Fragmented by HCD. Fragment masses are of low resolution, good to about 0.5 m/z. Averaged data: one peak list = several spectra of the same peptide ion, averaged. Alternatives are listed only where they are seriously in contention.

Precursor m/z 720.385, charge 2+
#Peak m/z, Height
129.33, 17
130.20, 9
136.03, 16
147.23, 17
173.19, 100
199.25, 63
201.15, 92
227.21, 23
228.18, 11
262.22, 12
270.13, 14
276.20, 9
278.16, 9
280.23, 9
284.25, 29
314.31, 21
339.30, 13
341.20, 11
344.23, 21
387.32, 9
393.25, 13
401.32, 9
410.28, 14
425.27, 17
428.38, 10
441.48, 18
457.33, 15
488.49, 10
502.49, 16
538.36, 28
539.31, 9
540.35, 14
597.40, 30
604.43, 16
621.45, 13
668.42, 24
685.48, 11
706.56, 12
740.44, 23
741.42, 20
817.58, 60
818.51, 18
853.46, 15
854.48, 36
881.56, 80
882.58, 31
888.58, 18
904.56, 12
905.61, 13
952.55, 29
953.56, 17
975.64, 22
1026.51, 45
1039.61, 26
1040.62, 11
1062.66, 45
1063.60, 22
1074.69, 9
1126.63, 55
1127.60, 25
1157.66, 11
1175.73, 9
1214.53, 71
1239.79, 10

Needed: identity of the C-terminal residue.
Lysine (K).

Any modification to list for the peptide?
Yes. Present: oxidation on M9.

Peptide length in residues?
The peptide has 13 residues.

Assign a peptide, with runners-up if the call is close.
{"SLISSAPVM[Oxidation]LFMK": 0.99}

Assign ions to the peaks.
{"147.23": "y1", "278.16": "y2", "425.27": "y3", "538.36": "y4", "685.48": "y5", "881.56": "y7", "441.48": "y7++", "952.55": "y8", "1039.61": "y9", "1126.63": "y10", "1239.79": "y11", "201.15": "b2", "314.31": "b3", "401.32": "b4", "668.42": "y5-NH3", "173.19": "a2", "539.31": "y4 isotope", "882.58": "y7 isotope", "953.56": "y8 isotope", "1040.62": "y9 isotope", "1127.60": "y10 isotope"}

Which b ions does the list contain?
b2, b3 and b4.